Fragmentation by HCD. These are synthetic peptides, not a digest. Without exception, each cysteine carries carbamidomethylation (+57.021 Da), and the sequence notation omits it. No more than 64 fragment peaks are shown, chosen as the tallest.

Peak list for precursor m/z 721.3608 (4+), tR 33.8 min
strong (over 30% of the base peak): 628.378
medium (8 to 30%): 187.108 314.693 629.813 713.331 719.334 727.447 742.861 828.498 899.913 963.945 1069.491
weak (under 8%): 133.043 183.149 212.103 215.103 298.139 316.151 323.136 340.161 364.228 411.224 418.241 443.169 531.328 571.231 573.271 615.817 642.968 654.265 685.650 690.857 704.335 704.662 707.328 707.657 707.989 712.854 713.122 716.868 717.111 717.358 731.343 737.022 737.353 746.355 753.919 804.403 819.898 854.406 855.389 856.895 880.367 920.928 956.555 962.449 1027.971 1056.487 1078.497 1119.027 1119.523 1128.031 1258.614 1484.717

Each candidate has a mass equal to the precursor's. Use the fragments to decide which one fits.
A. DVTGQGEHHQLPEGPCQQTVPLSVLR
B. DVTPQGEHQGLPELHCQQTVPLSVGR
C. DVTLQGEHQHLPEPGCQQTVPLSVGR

Answer C: DVTLQGEHQHLPEPGCQQTVPLSVGR. b and y ions matched in the spectrum: 2 for A, 19 for B and 24 for C.

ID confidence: 99%
Assignments: [(133.043, "imm C(cam)"), (187.108, "a2"), (215.103, "b2"), (298.139, "b3-H2O"), (314.693, "y6++"), (316.151, "b3"), (364.228, "y7++"), (411.224, "b4-H2O"), (418.241, "y4"), (443.169, "int(PGCQ)"), (531.328, "y5"), (571.231, "int(PGCQQ)"), (573.271, "b10++"), (628.378, "y6"), (629.813, "b11++"), (642.968, "b17+++"), (685.650, "b18+++"), (690.857, "y13-H2O++"), (717.111, "precursor-NH3++++"), (717.358, "precursor-NH3++++ isotope"), (719.334, "b19+++"), (727.447, "y7"), (742.861, "b13++"), (804.403, "y15-NH3++"), (819.898, "b15++"), (828.498, "y8"), (899.913, "b16++"), (956.555, "y9"), (963.945, "b17++"), (1027.971, "b18++"), (1069.491, "b19-H2O++"), (1078.497, "b19++"), (1119.027, "b20-H2O++"), (1119.523, "b20-NH3++"), (1128.031, "b20++"), (1258.614, "b11"), (1484.717, "b13")]